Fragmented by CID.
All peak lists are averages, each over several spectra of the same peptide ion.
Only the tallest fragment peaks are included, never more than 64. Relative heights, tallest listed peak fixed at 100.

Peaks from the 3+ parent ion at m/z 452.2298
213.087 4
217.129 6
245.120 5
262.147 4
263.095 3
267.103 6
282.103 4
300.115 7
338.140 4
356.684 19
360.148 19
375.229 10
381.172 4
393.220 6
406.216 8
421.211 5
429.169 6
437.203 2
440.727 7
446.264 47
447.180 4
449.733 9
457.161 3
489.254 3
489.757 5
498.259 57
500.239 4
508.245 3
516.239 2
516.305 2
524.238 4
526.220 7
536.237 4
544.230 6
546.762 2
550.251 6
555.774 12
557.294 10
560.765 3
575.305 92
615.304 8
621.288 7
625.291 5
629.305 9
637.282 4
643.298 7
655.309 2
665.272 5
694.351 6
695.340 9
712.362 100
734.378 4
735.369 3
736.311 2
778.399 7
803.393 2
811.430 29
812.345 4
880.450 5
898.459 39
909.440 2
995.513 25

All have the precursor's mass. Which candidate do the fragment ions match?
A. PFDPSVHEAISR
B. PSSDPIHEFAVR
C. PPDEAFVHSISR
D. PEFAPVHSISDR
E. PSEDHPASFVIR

A, peptide PFDPSVHEAISR. b and y ions matched to peaks: 17 for A, 1 for B, 3 for C, 3 for D and 2 for E.

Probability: 99%
Interpreted peaks:
- 712.362: y6
- 575.305: y5
- 498.259: y9(2+)
- 446.264: y4
- 898.459: y8
- 811.430: y7
- 995.513: y9
- 360.148: b3
- 356.684: y6(2+)
- 555.774: y10(2+)
- 375.229: y3
- 557.294: y5-H2O
- 629.305: y11(2+)
- 695.340: y6-NH3
- 449.733: y8(2+)
- 406.216: y7(2+)
- 615.304: a6
- 300.115: int(DPS)
- 643.298: b6
- 621.288: int(PSVHEA)
- 440.727: y8-H2O(2+)
- 526.220: b5-H2O
- 550.251: int(PSVHE)
- 694.351: y6-H2O
- 267.103: int(HE)
- 544.230: b5
- 217.129: a2
- 421.211: int(PSVH)
- 625.291: b6-H2O
- 880.450: y8-H2O
- 213.087: int(DP)
- 282.103: int(DPS-H2O)
- 447.180: int(FDPS)
- 262.147: y2
- 338.140: int(HEA)
- 263.095: int(FD)
- 489.254: y9-H2O(2+)
- 437.203: int(VHEA)
- 546.762: y10-H2O(2+)
- 516.239: a5